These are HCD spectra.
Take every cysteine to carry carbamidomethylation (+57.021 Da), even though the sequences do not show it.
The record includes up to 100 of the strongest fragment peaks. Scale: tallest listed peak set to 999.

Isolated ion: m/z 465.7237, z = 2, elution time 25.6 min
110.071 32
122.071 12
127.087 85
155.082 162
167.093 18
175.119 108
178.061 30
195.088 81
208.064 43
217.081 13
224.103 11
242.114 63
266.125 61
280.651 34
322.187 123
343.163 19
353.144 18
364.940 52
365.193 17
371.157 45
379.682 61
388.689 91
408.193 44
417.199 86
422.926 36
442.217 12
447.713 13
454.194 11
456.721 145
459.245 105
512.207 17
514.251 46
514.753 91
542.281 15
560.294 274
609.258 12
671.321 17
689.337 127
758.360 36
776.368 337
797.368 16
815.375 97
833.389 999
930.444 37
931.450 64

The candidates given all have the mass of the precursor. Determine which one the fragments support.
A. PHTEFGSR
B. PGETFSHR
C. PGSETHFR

Answer C: PGSETHFR. Matched b and y fragment ions: 3 for A, 6 for B and 14 for C.

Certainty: firm
Assignments: [(110.071, "immonium H"), (127.087, "a2"), (155.082, "b2"), (175.119, "y1"), (217.081, "internal SE"), (224.103, "b3-H2O"), (242.114, "b3"), (280.651, "y4²⁺"), (322.187, "y2"), (343.163, "a4"), (353.144, "b4-H2O"), (371.157, "b4"), (379.682, "y6-H2O²⁺"), (388.689, "y6²⁺"), (408.193, "y7-H2O²⁺"), (417.199, "y7²⁺"), (442.217, "y3-NH3"), (454.194, "b5-H2O"), (456.721, "prec-H2O²⁺"), (459.245, "y3"), (542.281, "y4-H2O"), (560.294, "y4"), (609.258, "b6"), (671.321, "y5-H2O"), (689.337, "y5"), (758.360, "y6-H2O"), (776.368, "y6"), (815.375, "y7-H2O"), (833.389, "y7"), (930.444, "prec")]